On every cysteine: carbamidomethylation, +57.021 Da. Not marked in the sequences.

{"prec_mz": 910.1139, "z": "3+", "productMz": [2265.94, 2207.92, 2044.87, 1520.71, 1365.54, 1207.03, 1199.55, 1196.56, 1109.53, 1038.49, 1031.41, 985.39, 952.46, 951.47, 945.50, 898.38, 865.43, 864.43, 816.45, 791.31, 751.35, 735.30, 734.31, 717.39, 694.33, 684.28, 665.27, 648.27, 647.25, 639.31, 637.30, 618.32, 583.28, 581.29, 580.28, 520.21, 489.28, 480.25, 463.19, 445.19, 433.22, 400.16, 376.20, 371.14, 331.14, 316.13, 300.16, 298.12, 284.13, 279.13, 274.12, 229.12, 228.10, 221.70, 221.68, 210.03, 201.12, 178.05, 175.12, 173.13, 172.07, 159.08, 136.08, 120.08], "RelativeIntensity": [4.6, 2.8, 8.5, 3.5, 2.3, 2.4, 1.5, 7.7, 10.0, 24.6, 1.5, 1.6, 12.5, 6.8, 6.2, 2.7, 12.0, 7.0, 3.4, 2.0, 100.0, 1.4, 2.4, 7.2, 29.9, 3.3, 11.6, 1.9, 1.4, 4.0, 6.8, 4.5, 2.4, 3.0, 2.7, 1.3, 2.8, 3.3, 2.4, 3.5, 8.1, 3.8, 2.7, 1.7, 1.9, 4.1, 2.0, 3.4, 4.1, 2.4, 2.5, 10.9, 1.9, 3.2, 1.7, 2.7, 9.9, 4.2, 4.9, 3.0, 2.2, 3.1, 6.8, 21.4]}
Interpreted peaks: 175.12 (y1), 489.28 (y4), 618.32 (y5), 717.39 (y6), 816.45 (y7), 945.50 (y8), 1520.71 (y14), 229.12 (b2), 300.16 (b3), 583.28 (b6), 1109.53 (b11), 865.43 (y16-H2O^2), 201.12 (a2)
Candidate: DLAPDAPVTTQVSTDSNAEVVENSLR (0.90)
PTMs: none
Molecular formula: C113H186N32O46
Calculated mass: 2727.3199 Da
Observed mass: 2727.320 Da

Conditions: The proteins had been digested by trypsin. Data were collected on Orbitrap Fusion. These are deconvoluted peaks, so an ion of higher charge, the precursor included, can appear at its 1+ m/z.